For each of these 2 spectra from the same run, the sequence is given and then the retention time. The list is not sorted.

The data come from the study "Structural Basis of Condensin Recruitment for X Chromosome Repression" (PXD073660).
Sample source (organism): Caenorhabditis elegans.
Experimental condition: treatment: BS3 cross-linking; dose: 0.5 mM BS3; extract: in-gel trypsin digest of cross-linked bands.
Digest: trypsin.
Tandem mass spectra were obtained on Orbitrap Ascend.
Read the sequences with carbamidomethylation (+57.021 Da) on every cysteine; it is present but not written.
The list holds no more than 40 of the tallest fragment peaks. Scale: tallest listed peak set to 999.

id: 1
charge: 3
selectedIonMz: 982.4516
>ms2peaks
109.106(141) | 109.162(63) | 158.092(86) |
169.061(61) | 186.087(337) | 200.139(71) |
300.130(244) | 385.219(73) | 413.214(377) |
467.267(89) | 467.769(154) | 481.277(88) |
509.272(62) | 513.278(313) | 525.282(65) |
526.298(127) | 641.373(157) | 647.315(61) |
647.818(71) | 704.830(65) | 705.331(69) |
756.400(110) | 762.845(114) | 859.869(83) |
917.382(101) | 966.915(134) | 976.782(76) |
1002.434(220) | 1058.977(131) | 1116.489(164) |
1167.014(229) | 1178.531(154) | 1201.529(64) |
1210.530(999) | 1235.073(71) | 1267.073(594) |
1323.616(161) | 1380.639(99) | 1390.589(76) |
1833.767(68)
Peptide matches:
1. NANLISTDIAVDNDVNM(+15.99)EEDDKPGPSR (almost certain, 99%)
Fragment annotation: 158.092 a2 | 169.061 b2-NH3 | 186.087 b2 | 300.130 b3 | 385.219 a4 | 413.214 b4 | 509.272 b5-NH3 | 513.278 y5 | 526.298 b5 | 641.373 y6 | 756.400 y7 | 859.869 y15++ | 917.382 y16++ | 966.915 y17++ | 976.782 precursor-NH3+++ | 1002.434 y18++ | 1058.977 y19++ | 1116.489 y20++ | 1167.014 y21++ | 1178.531 y22-CH4SO++ | 1201.529 y22-H2O++ | 1210.530 y22++ | 1235.073 y23-CH4SO++ | 1267.073 y23++ | 1323.616 y24++ | 1380.639 y25++ | 1390.589 y12 | 1833.767 y16
Recorded at 46.6 min

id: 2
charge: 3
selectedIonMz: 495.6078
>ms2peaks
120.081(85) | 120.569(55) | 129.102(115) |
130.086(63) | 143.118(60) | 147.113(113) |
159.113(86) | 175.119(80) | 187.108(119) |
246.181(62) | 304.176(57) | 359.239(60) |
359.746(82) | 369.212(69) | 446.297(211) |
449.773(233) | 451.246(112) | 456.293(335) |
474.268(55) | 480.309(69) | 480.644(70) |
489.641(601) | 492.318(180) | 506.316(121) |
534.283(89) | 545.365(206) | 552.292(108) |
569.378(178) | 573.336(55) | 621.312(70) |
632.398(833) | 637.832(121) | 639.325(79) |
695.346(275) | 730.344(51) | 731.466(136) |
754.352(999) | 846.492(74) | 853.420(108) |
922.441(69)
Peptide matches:
1. RFFTSDVSVSLVK (almost certain, 99%)
Fragment annotation: 120.081 imm(F) | 129.102 y1-H2O | 130.086 y1-NH3 | 147.113 y1 | 159.113 internal VS-CO | 187.108 internal VS | 246.181 y2 | 304.176 b2 | 446.297 y4 | 451.246 b3 | 534.283 b4-H2O | 545.365 y5 | 552.292 b4 | 621.312 b5-H2O | 632.398 y6 | 639.325 b5 | 731.466 y7 | 754.352 b6 | 846.492 y8 | 853.420 b7 | 922.441 b8-H2O
Recorded at 49.7 min